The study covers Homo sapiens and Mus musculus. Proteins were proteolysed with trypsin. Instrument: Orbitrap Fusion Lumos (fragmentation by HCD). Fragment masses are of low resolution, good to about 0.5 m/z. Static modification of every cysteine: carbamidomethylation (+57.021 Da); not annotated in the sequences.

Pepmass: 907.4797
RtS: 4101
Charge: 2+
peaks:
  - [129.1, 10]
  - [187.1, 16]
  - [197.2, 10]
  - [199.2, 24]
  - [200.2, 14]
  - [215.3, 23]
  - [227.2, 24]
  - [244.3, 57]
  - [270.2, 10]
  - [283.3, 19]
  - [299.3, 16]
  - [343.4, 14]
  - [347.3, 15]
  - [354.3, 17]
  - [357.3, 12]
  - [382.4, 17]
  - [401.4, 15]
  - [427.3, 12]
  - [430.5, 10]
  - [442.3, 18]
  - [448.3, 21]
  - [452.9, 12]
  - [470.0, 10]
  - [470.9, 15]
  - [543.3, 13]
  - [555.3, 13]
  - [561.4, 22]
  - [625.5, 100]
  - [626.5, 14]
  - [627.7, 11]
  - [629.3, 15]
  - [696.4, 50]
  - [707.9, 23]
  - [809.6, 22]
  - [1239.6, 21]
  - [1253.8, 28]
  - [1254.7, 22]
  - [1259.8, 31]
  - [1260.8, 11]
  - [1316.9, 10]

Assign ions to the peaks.
y6+ (625.5), y2+ or a3+ (244.3), y7+ (696.4), y12+ (1253.8), y2-NH3+ (227.2), y13++ (707.9), b2+ (215.3), b5+ (561.4), y8+ (809.6), y12+ M+1 (1254.7), a2+ (187.1), b4+ (401.4), y6+ M+1 (626.5), y3+ (343.4), b5-H2O+ (543.3), y1-H2O+ (129.1), b2-H2O+ (197.2)

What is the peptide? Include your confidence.
ITGECPFSLLAPGQVPK
Match probability: 99%